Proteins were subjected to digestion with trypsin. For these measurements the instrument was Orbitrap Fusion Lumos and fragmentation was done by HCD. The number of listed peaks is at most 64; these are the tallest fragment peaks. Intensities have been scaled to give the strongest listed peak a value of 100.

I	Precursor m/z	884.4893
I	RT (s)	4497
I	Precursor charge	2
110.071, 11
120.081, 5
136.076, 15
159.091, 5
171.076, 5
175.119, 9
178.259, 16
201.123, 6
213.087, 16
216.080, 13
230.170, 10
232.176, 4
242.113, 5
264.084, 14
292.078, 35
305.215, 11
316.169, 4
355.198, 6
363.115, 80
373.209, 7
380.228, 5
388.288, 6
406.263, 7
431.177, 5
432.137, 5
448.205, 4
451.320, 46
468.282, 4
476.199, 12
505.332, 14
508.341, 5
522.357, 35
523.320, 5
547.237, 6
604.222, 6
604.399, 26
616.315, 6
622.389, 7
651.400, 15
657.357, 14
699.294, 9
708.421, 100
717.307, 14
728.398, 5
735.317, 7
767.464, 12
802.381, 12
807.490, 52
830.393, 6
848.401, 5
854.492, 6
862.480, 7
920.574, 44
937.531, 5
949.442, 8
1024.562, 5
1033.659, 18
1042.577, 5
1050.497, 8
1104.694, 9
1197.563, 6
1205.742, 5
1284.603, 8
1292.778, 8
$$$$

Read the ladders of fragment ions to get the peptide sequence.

Precursor m/z 884.4893, charge 2+, neutral mass 1766.964 Da.

y series (read from the C-terminus; start 19.018, water plus a proton):
y1 451.320: +432.302 = K(+304.21)
y2 522.357: +71.037 = A
y3 651.400: +129.043 = E
y4 708.421: +57.021 = G
y5 807.490: +99.069 = V
y6 920.574: +113.084 = L/I
y7 1033.659: +113.085 = L/I
y8 1104.694: +71.035 = A
y9 1205.742: +101.048 = T
y10 1292.778: +87.036 = S
Delta (MH+ - last y): 475.19 = an open gap

b-ion series, N-terminus onward, starting at 1.007 (a proton):
b2 292.078: +291.071 = perhaps C(+57.02) + M (order unknown)
b3 363.115: +71.037 = A
b4 476.199: +113.084 = L/I
b? 735.317: +259.118 = perhaps C(+57.02) + V, or M + Q (order unknown)
b? 848.401: +113.084 = L/I

Sequence with mass gaps: <gap 291.071>ALSTALLVGEAK(tmtpro). L stands for leucine or isoleucine, which have the same mass.

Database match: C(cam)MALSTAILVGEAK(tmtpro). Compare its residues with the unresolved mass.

The gap of 291.071 is C(cam)M, calculated 291.071.
The whole peptide comes to 1766.960 Da, against 1766.964 measured.

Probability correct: 0.99
Fragment assignments: [(201.123, "internal LS"), (264.084, "a2"), (292.078, "b2"), (305.215, "cleaved tag"), (316.169, "internal MAL"), (363.115, "b3"), (373.209, "internal ALST"), (448.205, "a4"), (451.320, "y1"), (476.199, "b4"), (505.332, "y2-NH3"), (522.357, "y2"), (651.400, "y3"), (708.421, "y4"), (717.307, "b7-H2O"), (735.317, "b7"), (807.490, "y5"), (830.393, "b8-H2O"), (848.401, "b8"), (920.574, "y6"), (1033.659, "y7"), (1104.694, "y8"), (1205.742, "y9"), (1292.778, "y10")]